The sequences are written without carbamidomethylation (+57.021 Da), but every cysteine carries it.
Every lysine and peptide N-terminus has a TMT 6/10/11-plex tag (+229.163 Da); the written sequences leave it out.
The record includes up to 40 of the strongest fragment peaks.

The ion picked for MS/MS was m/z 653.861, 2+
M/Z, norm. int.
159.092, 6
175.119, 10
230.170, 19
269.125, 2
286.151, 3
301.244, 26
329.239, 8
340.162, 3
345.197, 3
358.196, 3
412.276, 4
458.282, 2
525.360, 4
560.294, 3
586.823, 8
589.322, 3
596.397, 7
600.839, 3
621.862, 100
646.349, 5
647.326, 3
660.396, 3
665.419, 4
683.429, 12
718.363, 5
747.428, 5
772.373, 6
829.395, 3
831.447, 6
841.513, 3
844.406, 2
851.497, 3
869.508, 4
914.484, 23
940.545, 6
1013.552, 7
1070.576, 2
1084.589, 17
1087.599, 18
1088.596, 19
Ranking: {"VM[Oxidation]LASWAQR": "high, 99%"}
PTMs: oxidation on M2
Elemental formula: C55[13C]4H96N15[15N]O15S
Share of listed intensity explained: 69%
Source protein: Ribosyldihydronicotinamide dehydrogenase [quinone] (Nqo2, Q9JI75)
Protein positions: 203-211
Species: Mus musculus
Neutral mass: 1305.707 Da
Order not fixed by the main ion series: W6-Q8
Fragment annotation: imm. W (159.09), y1 (175.12), tag ion (230.17), y2-NH3 (286.15), a1 (301.24), b1 (329.24), b2-CH4SO (412.28), b3-CH4SO (525.36), y4 (560.29), b4-CH4SO (596.40), p-CH4SO 2+ (621.86), y5 (647.33), b4 (660.40), b5-CH4SO (683.43), y6 (718.36), b5 (747.43), y7 (831.45), b6-CH4SO (869.51), y8-CH4SO (914.48), b7-CH4SO (940.55)

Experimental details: Sample organism: Mus musculus. Recorded for this sample: run type: fraction series; material: liver; genotype: Hlcs floxed; time: 24 h fasted; tmt mix: eGFP-injected control and iCre-injected Hlcs liver knockout; fraction: 9. The proteins were cleaved with trypsin. Mass spectrometer Orbitrap Fusion Lumos, fragmentation HCD.